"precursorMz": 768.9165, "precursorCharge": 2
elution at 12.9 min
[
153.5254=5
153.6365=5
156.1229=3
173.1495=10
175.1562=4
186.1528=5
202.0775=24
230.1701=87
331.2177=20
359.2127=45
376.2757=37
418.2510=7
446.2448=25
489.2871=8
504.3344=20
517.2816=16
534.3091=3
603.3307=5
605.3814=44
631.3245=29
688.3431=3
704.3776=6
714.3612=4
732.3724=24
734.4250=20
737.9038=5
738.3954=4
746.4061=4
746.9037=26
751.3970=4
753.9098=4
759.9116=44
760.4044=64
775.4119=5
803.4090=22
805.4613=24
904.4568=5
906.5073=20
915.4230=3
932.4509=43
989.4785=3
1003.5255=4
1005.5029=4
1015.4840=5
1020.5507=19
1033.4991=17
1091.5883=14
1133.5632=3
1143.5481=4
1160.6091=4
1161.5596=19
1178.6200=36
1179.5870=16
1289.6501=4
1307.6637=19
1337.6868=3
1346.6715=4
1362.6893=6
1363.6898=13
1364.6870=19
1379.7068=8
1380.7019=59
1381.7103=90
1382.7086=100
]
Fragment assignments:
376.2757 y_1 +K(+229.16)
504.3344 y_2 +Q
605.3814 y_3 +T
734.4250 y_4 +E
805.4613 y_5 +A
906.5073 y_6 +T
1020.5507 y_7 +N
1091.5883 y_8 +A
1178.6200 y_9 +S
359.2127 b_1 +(+229.16)-E
446.2448 b_2 +S
517.2816 b_3 +A
631.3245 b_4 +N
732.3724 b_5 +T
803.4090 b_6 +A
932.4509 b_7 +E
1033.4991 b_8 +T
1161.5596 b_9 +Q
1003.5255 y_7-NH3
1160.6091 y_9-H2O
714.3612 b_5-H2O
915.4230 b_7-NH3
1015.4840 b_8-H2O
1143.5481 b_9-H2O
331.2177 a_1
418.2510 a_2
489.2871 a_3
603.3307 a_4
704.3776 a_5
775.4119 a_6
904.4568 a_7
1005.5029 a_8
1133.5632 a_9
759.9116 parent-H2O++
760.4044 parent-NH3++
230.1701 tag ion
Putative peptide: (+229.16)-ESANTAETQK(+229.16) 99%
Modifications: a TMT 6/10/11-plex tag on the N-terminus and a TMT 6/10/11-plex tag on K10
Formula: C58[13C]8H111N15[15N]2O24
Error: -0.8 ppm
Share of listed intensity explained: 62%
Bond coverage: 9 of 9
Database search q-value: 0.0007
From protein: Uncharacterized protein (EU348_10955, A0A411DMX6)
Order not fixed by the main ion series: none

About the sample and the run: In terms of species, the sample is from Chryseobacterium sp. P567. Experimental condition: strain: WX1; material: cells; time: 24 h; medium: doxycycline degradation medium. Proteins were cut into peptides with trypsin. MS2 spectra: HCD, acquired on Orbitrap Exploris 480.